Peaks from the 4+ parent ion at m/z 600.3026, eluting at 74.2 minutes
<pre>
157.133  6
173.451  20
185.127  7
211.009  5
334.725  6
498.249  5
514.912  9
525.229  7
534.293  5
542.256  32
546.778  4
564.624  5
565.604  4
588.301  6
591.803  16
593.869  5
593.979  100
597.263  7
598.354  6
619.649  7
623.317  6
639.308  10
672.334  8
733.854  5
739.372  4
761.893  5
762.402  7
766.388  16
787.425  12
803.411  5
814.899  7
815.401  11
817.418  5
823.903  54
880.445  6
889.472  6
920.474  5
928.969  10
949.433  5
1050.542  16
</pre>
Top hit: IAGGENPLDGTSVHPESYEVAKK [strong, 90%]
Modifications: none | Formula: C104H164N28O37 | Bonds covered: 6 of 22 | Residues the ladder does not order: I1-A2, G3-N6, G10-H14, P15-K23
Interpreted peaks:
a2	157.13
b2	185.13
b6-17	525.23
b6	542.26
y17^3+	619.65
b7	639.31
y14^2+	766.39
y15-18^2+	814.90
y15-18^2+ M+1	815.40
y15^2+	823.90
y16^2+	880.45
y17^2+	928.97
y9	1050.54

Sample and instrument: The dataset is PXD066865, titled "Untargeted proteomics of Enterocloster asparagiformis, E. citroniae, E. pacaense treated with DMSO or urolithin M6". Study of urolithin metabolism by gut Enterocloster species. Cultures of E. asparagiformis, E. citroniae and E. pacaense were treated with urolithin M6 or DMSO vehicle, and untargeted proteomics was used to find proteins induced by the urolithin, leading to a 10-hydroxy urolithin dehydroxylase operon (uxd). Sample conditions: material: cell lysate; treatment: vehicle (DMSO); time: 4 h. The peptides come from proteins digested with trypsin. Measurements were performed with Orbitrap Fusion as the instrument.